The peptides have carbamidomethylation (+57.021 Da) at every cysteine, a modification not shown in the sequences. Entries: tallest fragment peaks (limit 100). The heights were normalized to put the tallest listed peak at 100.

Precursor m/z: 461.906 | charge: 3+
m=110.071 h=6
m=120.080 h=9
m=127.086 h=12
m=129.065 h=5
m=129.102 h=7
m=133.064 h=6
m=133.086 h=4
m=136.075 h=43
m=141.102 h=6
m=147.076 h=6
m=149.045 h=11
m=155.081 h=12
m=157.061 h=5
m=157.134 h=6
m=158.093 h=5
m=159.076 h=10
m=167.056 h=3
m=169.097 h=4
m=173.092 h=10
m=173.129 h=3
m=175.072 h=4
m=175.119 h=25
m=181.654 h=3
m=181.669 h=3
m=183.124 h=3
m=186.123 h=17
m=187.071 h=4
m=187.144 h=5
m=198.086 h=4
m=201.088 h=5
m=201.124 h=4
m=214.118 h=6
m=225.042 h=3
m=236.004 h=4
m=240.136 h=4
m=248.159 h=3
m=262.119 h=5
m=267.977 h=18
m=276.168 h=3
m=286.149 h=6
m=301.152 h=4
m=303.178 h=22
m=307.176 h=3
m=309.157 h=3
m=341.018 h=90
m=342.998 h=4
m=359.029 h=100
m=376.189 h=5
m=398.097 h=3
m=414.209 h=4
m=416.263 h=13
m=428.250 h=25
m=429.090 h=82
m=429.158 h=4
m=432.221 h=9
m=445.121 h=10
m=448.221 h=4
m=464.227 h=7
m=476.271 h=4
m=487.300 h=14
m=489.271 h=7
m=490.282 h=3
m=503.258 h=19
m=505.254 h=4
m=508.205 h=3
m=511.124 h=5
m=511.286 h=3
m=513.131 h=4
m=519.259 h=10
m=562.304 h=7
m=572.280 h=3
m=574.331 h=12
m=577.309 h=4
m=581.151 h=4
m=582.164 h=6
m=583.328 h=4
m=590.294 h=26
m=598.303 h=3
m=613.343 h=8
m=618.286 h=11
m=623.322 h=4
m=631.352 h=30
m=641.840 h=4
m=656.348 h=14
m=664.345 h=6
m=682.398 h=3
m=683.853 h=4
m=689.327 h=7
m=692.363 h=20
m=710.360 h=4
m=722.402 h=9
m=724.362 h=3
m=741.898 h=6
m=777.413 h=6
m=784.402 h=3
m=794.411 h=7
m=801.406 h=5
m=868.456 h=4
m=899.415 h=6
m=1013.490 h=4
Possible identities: {"KGDFAAYGSALQR": "99%"}
PTMs: none
Formula: C61H94N18O19
Explained intensity: 27%
Backbone bonds with an ion: 11 of 12
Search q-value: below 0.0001
Protein: UPF0182 protein Rv3193c (Rv3193c, P9WFL3)
Protein's organism: Mycobacterium tuberculosis
Neutral mass: 1382.696 Da
Peak annotations: 136.075 (imm. Y), 631.352 (y6), 590.294 (b6), 175.119 (y1), 303.178 (y2), 186.123 (b2), 487.300 (y4), 416.263 (y3), 574.331 (y5), 519.259 (b5), 120.080 (imm. F), 613.343 (y6-H2O), 562.304 (a6), 794.411 (y7), 286.149 (y2-NH3), 158.093 (y1-NH3), 301.152 (b3), 169.097 (b2-NH3), 448.221 (b4), 307.176 (y6-H2O²⁺), 572.280 (b6-H2O)

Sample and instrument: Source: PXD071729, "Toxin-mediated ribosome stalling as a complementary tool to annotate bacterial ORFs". Taxon: Mycobacterium tuberculosis H37Rv. Protein cleavage by trypsin. The instrument used was Orbitrap Eclipse.